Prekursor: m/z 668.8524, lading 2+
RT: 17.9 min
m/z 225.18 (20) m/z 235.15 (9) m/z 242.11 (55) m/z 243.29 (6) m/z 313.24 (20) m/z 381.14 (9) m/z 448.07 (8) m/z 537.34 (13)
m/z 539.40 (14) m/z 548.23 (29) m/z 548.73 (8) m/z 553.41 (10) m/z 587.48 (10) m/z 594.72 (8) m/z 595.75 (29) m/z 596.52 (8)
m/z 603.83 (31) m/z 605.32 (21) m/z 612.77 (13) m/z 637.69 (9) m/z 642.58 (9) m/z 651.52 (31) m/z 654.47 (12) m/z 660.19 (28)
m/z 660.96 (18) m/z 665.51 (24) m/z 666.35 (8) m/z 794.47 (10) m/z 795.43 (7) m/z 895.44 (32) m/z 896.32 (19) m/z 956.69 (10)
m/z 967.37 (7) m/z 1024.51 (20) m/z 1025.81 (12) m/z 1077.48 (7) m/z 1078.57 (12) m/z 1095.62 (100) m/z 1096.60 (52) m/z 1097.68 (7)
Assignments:
381.14: y3+
537.34: y4+
665.51: y5+
794.47: y6+
895.44: y7+
1024.51: y8+
1095.62: y9+
548.23: y9++
242.11: b2+
313.24: b3+
956.69: b8+
1077.48: y9-H2O+
1078.57: y9-NH3+
225.18: b2-NH3+
654.47: b6-H2O+
660.19: p-H2O++
666.35: y5+ M+1
795.43: y6+ M+1
896.32: y7+ M+1
1096.60: y9+ M+1
Putative peptide: LQAETEQRPHK, 99%
Modified residues: none; Formula: C56H93N19O19; Bonds covered: 7 of 10; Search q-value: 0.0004; Residues the ladder does not order: L1-Q2, P9-K11

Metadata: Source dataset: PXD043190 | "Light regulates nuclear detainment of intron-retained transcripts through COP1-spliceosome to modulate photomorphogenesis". The biological source of the sample is Arabidopsis thaliana. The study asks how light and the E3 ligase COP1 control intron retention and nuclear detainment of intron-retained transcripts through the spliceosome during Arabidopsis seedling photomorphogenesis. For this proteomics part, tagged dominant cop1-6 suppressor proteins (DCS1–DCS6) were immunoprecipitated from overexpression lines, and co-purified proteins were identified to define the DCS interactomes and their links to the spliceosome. Sample conditions: genotype: DCS6 overexpression (YFP tag); treatment: immunoprecipitation bait DCS6 (YFP tag). The digesting enzyme was trypsin. MS/MS on Orbitrap Fusion, fragmentation by HCD. Fragments were measured at unit resolution, so match them within 0.5 m/z.